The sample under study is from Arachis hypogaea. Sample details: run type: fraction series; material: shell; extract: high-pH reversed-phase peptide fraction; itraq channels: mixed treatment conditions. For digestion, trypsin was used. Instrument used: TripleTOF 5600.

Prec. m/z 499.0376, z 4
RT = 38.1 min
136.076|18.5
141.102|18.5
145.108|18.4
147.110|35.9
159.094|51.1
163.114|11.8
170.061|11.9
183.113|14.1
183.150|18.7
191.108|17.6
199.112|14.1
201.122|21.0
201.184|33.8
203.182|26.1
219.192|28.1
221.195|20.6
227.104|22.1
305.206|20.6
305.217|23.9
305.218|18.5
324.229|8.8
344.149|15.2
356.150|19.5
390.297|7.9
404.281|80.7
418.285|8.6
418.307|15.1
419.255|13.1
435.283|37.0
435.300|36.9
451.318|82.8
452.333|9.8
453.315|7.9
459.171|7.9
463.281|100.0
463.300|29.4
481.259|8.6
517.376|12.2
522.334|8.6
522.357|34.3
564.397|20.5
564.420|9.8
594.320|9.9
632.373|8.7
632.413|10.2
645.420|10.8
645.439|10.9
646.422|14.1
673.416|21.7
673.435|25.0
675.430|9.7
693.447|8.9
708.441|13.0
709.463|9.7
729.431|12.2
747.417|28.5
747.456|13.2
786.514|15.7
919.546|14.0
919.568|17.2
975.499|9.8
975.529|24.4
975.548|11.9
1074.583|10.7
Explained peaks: 404.28 b(1); 451.32 y(1); 459.17 int DDID; 564.40 y(2); 675.43 y(3)-H2O; 693.45 y(3); 747.42 b(4); 919.55 y(5); 975.53 b(6); 1074.58 b(7)
Top hit: (itraq8)-VLDDIDVPEELK(itraq8)
Match confidence: very high, 99%
Molecular formula: C75[13C]14H149N19[15N]2O29
Precursor error: -1.4 ppm
Explained intensity: 22%
Bond coverage: 7 of 11
Stretches of unproven order: L2-D4, I5-D6, P8-E9